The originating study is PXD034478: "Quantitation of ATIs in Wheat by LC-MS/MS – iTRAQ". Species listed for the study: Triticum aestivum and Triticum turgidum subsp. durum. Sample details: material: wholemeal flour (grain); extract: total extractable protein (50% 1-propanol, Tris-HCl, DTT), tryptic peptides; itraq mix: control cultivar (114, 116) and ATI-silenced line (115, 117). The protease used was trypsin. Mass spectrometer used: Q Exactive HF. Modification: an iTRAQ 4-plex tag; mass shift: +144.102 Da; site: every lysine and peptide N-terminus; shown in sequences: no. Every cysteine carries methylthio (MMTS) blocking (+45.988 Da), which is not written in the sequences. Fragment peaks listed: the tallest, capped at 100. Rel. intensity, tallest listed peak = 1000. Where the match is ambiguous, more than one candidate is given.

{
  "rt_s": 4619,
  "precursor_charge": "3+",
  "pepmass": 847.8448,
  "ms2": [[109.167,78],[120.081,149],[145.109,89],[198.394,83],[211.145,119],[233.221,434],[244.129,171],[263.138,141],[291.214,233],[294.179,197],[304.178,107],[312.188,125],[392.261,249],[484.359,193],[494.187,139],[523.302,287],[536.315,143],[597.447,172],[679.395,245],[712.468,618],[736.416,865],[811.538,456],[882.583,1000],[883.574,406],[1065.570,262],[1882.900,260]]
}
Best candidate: ILLLDVAPLTLGIETVGGVMTK, probability 99%
PTMs: only the fixed ones
Chemical formula: C111[13C]6H205N25[15N]2O32S
Theoretical neutral mass: 2540.5107 Da
Precursor mass error: +0.7 ppm
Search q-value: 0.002
Neutral mass: 2540.513 Da
Interpreted peaks: tag ion 145.109; PL internal 211.145; y1 291.214; PLT-H2O internal 294.179; PLT internal 312.188; y2 392.261; b3 484.359; y3 523.302; b4 597.447; y5 679.395; b5 712.468; y6 736.416; b6 811.538; b7 882.583; y9 1065.570